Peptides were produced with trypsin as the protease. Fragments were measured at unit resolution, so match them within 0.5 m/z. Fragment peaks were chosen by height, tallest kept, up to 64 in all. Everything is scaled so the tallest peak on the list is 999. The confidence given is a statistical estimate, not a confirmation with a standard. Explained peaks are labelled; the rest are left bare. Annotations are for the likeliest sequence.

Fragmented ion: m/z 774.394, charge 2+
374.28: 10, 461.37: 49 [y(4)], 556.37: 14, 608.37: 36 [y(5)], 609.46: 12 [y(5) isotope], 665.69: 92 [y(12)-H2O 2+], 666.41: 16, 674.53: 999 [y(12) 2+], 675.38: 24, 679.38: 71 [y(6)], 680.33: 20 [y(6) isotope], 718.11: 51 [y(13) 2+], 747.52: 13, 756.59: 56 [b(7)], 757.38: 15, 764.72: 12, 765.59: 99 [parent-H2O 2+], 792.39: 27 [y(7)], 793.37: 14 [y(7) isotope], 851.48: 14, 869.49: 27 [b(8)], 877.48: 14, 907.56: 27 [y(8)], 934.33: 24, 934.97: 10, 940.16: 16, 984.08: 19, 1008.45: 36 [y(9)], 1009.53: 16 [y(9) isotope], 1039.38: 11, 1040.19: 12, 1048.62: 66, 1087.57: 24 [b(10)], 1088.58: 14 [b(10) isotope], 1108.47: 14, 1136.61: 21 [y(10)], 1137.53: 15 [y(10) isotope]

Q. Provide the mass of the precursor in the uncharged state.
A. Neutral mass: 1546.773 Da; formula: (m/z − 1.00728) × 2.

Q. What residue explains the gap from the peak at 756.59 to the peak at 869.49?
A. Observed difference: 112.90. Matching residue: leucine or isoleucine (L/I). Residue mass: 113.08.

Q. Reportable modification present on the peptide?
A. None.

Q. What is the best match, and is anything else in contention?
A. LSPNQTDIAFSAQR 99%

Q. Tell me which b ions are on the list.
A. b7, b8 and b10.

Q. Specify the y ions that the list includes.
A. y4, y5, y6, y7, y8, y9, y10, y12 and y13.

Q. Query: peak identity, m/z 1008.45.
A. m/z 1008.45 is y(9): the last 9 residues (TDIAFSAQR), charge 1+.